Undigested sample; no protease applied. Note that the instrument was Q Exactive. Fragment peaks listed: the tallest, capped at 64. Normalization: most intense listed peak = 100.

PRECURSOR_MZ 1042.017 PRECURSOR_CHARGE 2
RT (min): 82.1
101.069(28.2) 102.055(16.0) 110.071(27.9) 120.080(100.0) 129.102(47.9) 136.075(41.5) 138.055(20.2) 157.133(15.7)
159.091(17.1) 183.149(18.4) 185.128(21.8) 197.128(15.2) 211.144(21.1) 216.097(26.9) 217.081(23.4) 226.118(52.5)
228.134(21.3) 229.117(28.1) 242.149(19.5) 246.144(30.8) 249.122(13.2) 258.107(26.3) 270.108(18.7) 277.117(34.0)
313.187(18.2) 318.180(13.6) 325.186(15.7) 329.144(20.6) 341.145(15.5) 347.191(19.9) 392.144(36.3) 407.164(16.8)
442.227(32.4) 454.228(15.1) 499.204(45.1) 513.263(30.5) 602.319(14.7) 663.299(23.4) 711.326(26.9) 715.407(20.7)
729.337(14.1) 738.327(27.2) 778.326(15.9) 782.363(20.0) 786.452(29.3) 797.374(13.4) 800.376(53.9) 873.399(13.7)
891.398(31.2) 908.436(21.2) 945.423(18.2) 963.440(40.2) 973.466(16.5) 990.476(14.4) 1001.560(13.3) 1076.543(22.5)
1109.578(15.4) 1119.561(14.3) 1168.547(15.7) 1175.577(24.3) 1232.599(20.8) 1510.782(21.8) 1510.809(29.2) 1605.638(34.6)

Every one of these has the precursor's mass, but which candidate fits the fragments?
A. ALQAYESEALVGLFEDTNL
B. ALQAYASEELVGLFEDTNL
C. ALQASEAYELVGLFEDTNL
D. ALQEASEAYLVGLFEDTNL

D fits best.

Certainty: very high, 99%
Identified fragments:
ion	m/z
imm. Q	101.069
imm. E	102.055
imm. F	120.080
imm. Y	136.075
a2	157.133
b2	185.128
internal TN	216.097
internal SE	217.081
y2-H2O	228.134
y2-NH3	229.117
internal LQ	242.149
y2	246.144
internal FE-CO	249.122
internal QE	258.107
internal FE	277.117
b3	313.187
internal GLF	318.180
internal QEA	329.144
y3	347.191
internal FED	392.144
b4	442.227
b5	513.263
b7-H2O	711.326
b7	729.337
y6	738.327
b8-H2O	782.363
b8	800.376
y8-NH3	891.398
y8	908.436
b9-H2O	945.423
b9	963.440
y9-NH3	990.476
b11	1175.577
b12	1232.599